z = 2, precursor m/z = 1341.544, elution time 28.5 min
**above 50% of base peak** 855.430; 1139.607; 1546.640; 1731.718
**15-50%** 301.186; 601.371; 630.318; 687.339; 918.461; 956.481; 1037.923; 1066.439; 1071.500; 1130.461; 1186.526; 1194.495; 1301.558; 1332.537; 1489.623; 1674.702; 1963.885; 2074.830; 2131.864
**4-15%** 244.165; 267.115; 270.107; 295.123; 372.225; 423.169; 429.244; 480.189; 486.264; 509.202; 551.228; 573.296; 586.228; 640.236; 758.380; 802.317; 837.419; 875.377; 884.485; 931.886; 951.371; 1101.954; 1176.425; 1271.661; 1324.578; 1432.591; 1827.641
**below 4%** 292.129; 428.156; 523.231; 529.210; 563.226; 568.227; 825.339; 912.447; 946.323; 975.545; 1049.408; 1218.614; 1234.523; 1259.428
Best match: MYQGAGPDMGGAGGMDDDTPAGGSGGAGPK [99%]
Formula: C107H164N32O43S3; Observed mass: 2681.073 Da; Order not shown by the fragments: M1-Y2, P7-D8, G11-A12, P29-K30
Annotated peaks: 244.165 (y2+); 267.115 (a2+); 270.107 (GPD internal); 292.129 (YQ internal); 301.186 (y3+); 372.225 (y4+); 423.169 (b3+); 429.244 (y5+); 480.189 (b4+); 486.264 (y6+); 523.231 (a5+); 529.210 (PDMGGA internal); 551.228 (b5+); 573.296 (y7+); 630.318 (y8+); 687.339 (y9+); 758.380 (y10+); 802.317 (b8-H2O+); 837.419 (y11-H2O+); 855.430 (y11+); 931.886 (y22++); 951.371 (b9+); 956.481 (y12+); 1037.923 (y24++); 1066.439 (y25++); 1071.500 (y13+); 1101.954 (y26++); 1130.461 (y27++); 1176.425 (b13-NH3+); 1186.526 (y14+); 1194.495 (y28++); 1301.558 (y15+); 1332.537 (p-H2O++); 1432.591 (y16+); 1489.623 (y17+); 1546.640 (y18+); 1674.702 (y20+); 1731.718 (y21+); 1827.641 (b19+); 2074.830 (y24+); 2131.864 (y25+)

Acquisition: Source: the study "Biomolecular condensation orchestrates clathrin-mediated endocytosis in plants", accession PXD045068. The sample was obtained from Arabidopsis thaliana. The sample: strain: PSB-D; material: cell suspension culture. Enzymatic digestion was performed using trypsin. These spectra were measured on Q Exactive.